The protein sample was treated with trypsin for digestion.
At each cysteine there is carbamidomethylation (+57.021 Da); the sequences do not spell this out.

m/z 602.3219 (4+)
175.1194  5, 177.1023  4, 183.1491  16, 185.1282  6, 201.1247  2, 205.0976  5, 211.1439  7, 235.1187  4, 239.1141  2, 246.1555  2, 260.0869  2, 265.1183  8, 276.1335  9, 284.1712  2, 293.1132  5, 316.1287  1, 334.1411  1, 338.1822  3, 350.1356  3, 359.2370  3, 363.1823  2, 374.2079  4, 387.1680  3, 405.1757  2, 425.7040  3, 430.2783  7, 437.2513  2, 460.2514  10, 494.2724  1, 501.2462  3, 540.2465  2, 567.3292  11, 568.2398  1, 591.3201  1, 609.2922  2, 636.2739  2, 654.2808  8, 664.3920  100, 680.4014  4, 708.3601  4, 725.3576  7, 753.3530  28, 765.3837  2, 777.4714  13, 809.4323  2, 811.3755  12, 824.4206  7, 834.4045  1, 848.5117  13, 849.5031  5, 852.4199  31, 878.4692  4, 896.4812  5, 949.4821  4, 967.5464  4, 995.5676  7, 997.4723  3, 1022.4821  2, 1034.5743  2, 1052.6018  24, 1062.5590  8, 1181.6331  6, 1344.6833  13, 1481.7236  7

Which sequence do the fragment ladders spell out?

The precursor m/z of 602.3219 at charge 4+ translates to a neutral mass of 2405.258 Da.

Stepping through the y ions from the C-terminus, beginning from water plus a proton (19.018):
y1 175.1194: +156.1016 = R
y2 246.1555: +71.0361 = A
y3 359.2370: +113.0815 = L/I
y4 430.2783: +71.0413 = A
y5 567.3292: +137.0509 = H
y6 664.3920: +97.0628 = P
y7 777.4714: +113.0794 = L/I
y8 848.5117: +71.0403 = A
y9 995.5676: +147.0559 = F
y10 1052.6018: +57.0342 = G
y11 1181.6331: +129.0313 = E
y12 1344.6833: +163.0502 = Y
Whole peptide (MH+) minus the last y ion: 1061.58 = residues not identified by this step

Take a proton (1.007) as the start and read the b series from the N-terminus:
b ion 260.0869: +259.0796 = a mass that would fit C(+57.02) + V, or M + Q
b ion 654.2808: +394.1939 = residues not identified by this step
b ion 753.3530: +99.0722 = V
b ion 852.4199: +99.0669 = V
b ion 949.4821: +97.0622 = P
b ion 1062.5590: +113.0769 = L/I

Putting the steps together: <259.0796><394.1939>VVPLYEGFALPHALAR. This is not a full sequence. L stands for leucine or isoleucine, which have the same mass.

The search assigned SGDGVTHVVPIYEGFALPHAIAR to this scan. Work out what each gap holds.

259.0796 Da is SGD, whose residues add up to 259.080.
394.1939 Da is GVTH, whose residues add up to 394.196.
Whole peptide: calculated 2405.249 Da, measured 2405.258.

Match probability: 0.99
Interpreted peaks:
175.1194: y1
177.1023: int(GF-CO)
183.1491: int(PI-CO)
185.1282: int(AL)
201.1247: int(VT)
205.0976: int(GF)
211.1439: int(PI)
235.1187: int(PH)
239.1141: int(TH)
246.1555: y2
260.0869: b3
265.1183: int(YE-CO)
276.1335: int(GFA)
284.1712: y5²⁺
293.1132: int(YE)
316.1287: int(EGF-H2O)
334.1411: int(EGF)
338.1822: int(VTH)
350.1356: int(YEG)
359.2370: y3
374.2079: int(PIY)
405.1757: int(EGFA)
430.2783: y4
437.2513: int(VTHV)
567.3292: y5
591.3201: y11²⁺
636.2739: b7-H2O
654.2808: b7
664.3920: y6
725.3576: a8
753.3530: b8
777.4714: y7
824.4206: a9
834.4045: b9-H2O
848.5117: y8
852.4199: b9
949.4821: b10
995.5676: y9
1052.6018: y10
1062.5590: b11
1181.6331: y11
1344.6833: y12